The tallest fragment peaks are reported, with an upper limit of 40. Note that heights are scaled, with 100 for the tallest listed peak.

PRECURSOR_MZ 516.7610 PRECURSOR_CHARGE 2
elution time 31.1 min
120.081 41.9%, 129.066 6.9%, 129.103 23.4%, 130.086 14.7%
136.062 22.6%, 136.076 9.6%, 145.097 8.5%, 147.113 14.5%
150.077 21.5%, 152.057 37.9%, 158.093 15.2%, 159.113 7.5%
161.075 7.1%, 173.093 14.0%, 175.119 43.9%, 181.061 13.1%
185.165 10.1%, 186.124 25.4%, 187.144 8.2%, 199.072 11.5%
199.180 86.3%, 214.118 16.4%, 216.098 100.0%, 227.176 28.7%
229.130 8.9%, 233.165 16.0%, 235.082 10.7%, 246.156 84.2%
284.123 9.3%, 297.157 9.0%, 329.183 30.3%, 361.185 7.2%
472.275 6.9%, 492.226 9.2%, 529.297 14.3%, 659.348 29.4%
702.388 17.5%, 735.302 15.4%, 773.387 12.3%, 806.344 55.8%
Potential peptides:
1) LIANEMDAR | confident
Calculated monoisotopic mass: 1031.5070 Da
Cleavages seen: 6 of 8
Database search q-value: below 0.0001
Species: Proteus mirabilis
Residues the ladder does not order: N4-E5
Ion assignments: 158.093 y1-NH3, 175.119 y1, 199.180 a2, 227.176 b2, 229.130 y2-NH3, 246.156 y2, 361.185 y3, 492.226 y4, 735.302 y6, 806.344 y7

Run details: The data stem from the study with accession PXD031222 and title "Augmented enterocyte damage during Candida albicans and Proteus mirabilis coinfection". Organisms in this study: Candida albicans and Proteus mirabilis HI4320. The peptides result from digestion with trypsin. Data were collected on Q Exactive HF.